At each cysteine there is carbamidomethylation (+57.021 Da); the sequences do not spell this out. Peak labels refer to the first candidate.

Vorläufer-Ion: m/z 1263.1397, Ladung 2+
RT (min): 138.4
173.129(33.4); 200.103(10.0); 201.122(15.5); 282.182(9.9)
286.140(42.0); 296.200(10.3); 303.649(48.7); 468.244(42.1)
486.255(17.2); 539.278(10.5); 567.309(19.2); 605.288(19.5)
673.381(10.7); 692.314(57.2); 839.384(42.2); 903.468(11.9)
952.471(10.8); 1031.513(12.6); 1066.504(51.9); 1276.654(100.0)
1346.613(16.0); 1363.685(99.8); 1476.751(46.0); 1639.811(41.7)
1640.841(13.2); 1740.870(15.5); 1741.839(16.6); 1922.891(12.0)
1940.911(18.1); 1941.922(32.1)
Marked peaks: int VT-28 at 173.13, int VT at 201.12, b3 at 286.14, b5-18 at 468.24, b5 at 486.26, b6-18 at 567.31, y6 at 605.29, y7 at 692.31, y8 at 839.38, y9 at 952.47, b10-18 at 1031.51, y10 at 1066.50, y12 at 1276.65, y13 at 1363.69, y14 at 1476.75, y15 at 1639.81, y16 at 1740.87
Candidate: GDLVTVAETYISPINLFSGTENGK
How sure: firm, 99%
Calculated mass: 2524.2697 Da | Precursor error: -1.9 ppm | Matched intensity: 75% | Backbone bonds with an ion: 12 of 23 | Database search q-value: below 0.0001 | Measured neutral mass: 2524.265 Da

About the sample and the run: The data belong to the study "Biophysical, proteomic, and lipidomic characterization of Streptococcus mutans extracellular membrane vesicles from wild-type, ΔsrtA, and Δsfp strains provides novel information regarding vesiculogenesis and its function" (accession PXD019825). Sample organism: Streptococcus mutans serotype C. The sample: material: cytoplasmic membrane; medium: Terleckyj defined medium; genotype: srtA deletion. The proteins were cleaved with trypsin. Spectra were acquired on Q Exactive HF.